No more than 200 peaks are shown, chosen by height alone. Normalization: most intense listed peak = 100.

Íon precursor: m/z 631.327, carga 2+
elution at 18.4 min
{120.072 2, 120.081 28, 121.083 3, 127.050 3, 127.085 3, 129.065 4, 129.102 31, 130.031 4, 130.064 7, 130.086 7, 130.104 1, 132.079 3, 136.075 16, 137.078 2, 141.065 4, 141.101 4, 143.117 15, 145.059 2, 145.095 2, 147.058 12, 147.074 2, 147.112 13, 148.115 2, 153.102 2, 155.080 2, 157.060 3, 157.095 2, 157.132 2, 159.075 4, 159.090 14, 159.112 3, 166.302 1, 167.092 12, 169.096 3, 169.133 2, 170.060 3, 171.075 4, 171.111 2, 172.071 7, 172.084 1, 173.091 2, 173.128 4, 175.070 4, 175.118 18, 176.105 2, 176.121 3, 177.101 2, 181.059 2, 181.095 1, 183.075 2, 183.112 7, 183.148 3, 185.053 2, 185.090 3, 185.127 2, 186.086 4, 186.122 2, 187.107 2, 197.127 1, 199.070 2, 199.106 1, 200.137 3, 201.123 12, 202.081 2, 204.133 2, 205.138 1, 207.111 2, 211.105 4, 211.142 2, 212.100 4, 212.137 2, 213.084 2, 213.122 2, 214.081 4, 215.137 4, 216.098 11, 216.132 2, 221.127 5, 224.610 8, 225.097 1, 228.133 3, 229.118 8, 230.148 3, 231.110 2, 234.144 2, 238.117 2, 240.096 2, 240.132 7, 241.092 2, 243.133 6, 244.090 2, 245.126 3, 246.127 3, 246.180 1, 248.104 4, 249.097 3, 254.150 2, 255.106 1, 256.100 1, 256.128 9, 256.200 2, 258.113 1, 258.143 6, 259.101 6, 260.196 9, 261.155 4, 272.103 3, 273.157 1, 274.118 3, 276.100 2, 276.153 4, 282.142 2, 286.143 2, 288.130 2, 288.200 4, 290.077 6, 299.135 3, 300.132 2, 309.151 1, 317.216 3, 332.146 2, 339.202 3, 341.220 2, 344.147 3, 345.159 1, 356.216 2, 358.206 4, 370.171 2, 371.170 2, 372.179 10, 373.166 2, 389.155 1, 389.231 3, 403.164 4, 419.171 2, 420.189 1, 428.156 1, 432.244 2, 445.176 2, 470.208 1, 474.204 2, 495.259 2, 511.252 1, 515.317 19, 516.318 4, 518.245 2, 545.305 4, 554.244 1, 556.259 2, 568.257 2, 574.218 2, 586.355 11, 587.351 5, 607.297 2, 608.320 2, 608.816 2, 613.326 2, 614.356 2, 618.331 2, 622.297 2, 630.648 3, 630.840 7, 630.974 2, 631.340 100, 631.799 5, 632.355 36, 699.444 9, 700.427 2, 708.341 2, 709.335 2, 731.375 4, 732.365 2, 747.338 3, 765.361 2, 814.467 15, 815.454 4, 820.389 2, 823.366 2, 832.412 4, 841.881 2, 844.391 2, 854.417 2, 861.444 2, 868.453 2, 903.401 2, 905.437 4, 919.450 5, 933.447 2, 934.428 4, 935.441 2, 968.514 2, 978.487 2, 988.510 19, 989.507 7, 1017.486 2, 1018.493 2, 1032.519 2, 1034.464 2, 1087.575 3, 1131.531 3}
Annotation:
- 147.112: y_1
- 260.196: y_2
- 317.216: y_3
- 515.317: y_5
- 586.355: y_6
- 699.444: y_7
- 814.467: y_8
- 988.510: y_9
- 1087.575: y_10
- 175.070: b_2
- 747.338: b_7
- 844.391: b_8
- 129.102: y_1-H2O
- 130.086: y_1-NH3
- 341.220: y_7-H2O++
- 157.060: b_2-H2O
- 256.128: b_3-H2O
- 147.074: a_2
- 403.164: int(C(+71.04)DI)
- 148.115: y_1 iso1
- 516.318: y_5 iso1
- 989.507: y_9 iso1
Call: SSVC(+71.04)DIAPTGLK
Reliability: very likely
Elemental formula: C53H92N14O19S | Calculated monoisotopic mass: 1260.6384 Da | Share of listed intensity explained: 20% | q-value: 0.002 | Observed mass: 1260.639 Da | Order taken from the database: none

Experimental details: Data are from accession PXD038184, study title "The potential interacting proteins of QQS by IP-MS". The sample material stems from Arabidopsis thaliana. Experimental condition: material: anthers; time: flower stage 12-15; extract: immunoprecipitate. The digestion used trypsin. Instrument: LTQ; fragmentation: HCD.